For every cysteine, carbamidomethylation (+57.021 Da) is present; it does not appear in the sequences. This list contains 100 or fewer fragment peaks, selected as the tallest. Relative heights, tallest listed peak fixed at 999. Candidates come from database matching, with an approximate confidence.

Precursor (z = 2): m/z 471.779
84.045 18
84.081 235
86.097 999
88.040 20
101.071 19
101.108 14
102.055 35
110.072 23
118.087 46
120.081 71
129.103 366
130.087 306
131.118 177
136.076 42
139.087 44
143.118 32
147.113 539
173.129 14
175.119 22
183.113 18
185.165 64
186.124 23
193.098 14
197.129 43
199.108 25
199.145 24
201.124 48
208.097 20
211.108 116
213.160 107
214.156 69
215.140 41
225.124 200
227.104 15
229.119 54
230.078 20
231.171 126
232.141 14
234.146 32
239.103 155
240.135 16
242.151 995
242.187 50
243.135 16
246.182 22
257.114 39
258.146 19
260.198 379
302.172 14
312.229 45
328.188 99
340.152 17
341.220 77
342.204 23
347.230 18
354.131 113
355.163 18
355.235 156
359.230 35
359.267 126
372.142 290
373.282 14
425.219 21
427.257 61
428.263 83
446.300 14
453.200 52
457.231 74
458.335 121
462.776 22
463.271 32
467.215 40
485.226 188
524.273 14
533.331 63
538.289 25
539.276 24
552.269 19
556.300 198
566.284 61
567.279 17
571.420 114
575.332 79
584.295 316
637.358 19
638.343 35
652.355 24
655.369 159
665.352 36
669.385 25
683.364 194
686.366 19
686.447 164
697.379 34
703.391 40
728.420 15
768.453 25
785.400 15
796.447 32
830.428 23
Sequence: [+42.0106]-VN[+0.9840]VN[+0.9840]LIVK
ID confidence: probable, 85%
Could also be: [+42.0106]-VN[+0.9840]N[+0.9840]VLIVK - unlikely, 10%
Modifications: acetylation on the N-terminus, deamidation on N2 and deamidation on N4 | Molecular formula: C43H75N9O14 | Monoisotopic mass: 941.5433 Da | Share of listed intensity explained: 42% | Neutral mass: 941.543 Da | Residues the ladder does not order: V1-N2, V3-L5
Fragment matches (first sequence): 84.081 immonium K-NH3 | 86.097 immonium L/I | 101.108 immonium K | 129.103 y1-H2O+ | 130.087 y1-NH3+ | 147.113 y1+ | 229.119 a2+ | 239.103 b2-H2O+ | 246.182 y2+ | 257.114 b2+ | 328.188 a3+ | 342.204 internal N[+0.9840]LI | 359.267 y3+ | 453.200 b4-H2O+ | 462.776 precursor-H2O++ | 463.271 precursor-NH3++ | 556.300 a5+ | 566.284 b5-H2O+ | 567.279 b5-H2O+ isotope | 584.295 b5+ | 669.385 a6+ | 686.447 y6+ | 697.379 b6+ | 768.453 a7+ | 796.447 b7+

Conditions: The analysed material came from Borreliella burgdorferi. Experimental condition: run type: fraction series; strain: B31-5A4; extract: total proteome, high pH reversed-phase fractionation; fraction: fraction 12.